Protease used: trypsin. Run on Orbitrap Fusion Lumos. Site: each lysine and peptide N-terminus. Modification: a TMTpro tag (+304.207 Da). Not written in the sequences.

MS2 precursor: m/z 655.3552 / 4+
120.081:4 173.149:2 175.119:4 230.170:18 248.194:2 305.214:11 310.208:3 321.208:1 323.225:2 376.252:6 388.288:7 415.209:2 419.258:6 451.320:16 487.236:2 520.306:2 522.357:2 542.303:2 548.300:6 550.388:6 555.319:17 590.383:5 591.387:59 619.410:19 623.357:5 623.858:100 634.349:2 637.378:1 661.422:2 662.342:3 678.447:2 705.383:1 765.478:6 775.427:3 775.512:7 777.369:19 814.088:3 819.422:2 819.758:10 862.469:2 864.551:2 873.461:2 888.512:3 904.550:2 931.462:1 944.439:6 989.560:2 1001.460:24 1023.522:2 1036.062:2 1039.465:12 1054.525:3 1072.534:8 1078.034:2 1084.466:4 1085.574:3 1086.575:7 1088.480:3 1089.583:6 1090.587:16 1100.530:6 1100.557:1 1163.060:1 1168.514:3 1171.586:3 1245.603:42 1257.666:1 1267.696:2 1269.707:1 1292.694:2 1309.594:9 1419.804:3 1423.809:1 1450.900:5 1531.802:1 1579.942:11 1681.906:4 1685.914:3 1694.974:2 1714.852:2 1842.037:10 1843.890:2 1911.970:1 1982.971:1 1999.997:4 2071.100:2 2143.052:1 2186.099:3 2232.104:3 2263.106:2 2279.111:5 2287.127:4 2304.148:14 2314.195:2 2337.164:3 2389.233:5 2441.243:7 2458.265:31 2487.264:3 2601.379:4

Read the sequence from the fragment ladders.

The precursor, m/z 655.3552 with charge state 4+, has neutral mass 2617.392 Da.

y series from the C-terminal end, starting value H2O + H+ (19.018):
y1 451.320: +432.302 = K(+304.21)
y2 522.357: +71.037 = A
y3 619.410: +97.053 = P
y4 775.512: +156.102 = R
y5 904.550: +129.038 = E
y7 1450.900: +546.350 = perhaps K(+304.21) + N (order unknown)
y8 1579.942: +129.042 = E
y9 1694.974: +115.032 = D
y10 1842.037: +147.063 = F
y12 2071.100: +229.063 = perhaps D + N (order unknown)
The last y ion falls 547.30 short of MH+, which corresponds to perhaps D + Q, or E + N, or G + W, after taking off the terminal +304.21 (order unknown)

b-ion ladder, read starting at the N-terminus, from a single proton (1.007):
b1 419.258: +418.251 = N with the terminal +304.21
b2 548.300: +129.042 = E
b3 662.342: +114.042 = N
b4 777.369: +115.027 = D
b6 1039.465: +262.096 = perhaps D + F, or M + M (order unknown)
b7 1168.514: +129.049 = E
b9 1714.852: +546.338 = perhaps K(+304.21) + N (order unknown)
b10 1843.890: +129.038 = E
b11 1999.997: +156.107 = R
MH+ minus water minus the last b ion: 600.39 = an unresolved gap

Sequence with mass gaps: NENDFDE{546.338}ERPAK.

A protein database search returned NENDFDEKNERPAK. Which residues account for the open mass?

546.338 = K(tmtpro)N (calculated 546.345)
Calculated mass 2617.392 Da; observed 2617.392 Da.

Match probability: 99%
Matched peaks: 451.320 is y1; 522.357 is y2; 619.410 is y3; 310.208 is y3^2+; 775.512 is y4; 904.550 is y5; 1450.900 is y7; 1579.942 is y8; 1694.974 is y9; 1842.037 is y10; 2071.100 is y12; 1036.062 is y12^2+; 419.258 is b1; 548.300 is b2; 662.342 is b3; 777.369 is b4; 1039.465 is b6; 1168.514 is b7; 1714.852 is b9; 1843.890 is b10; 1999.997 is b11; 1982.971 is b11-17; 520.306 is a2; 634.349 is a3; 120.081 is Imm-F; 305.214 is intact tag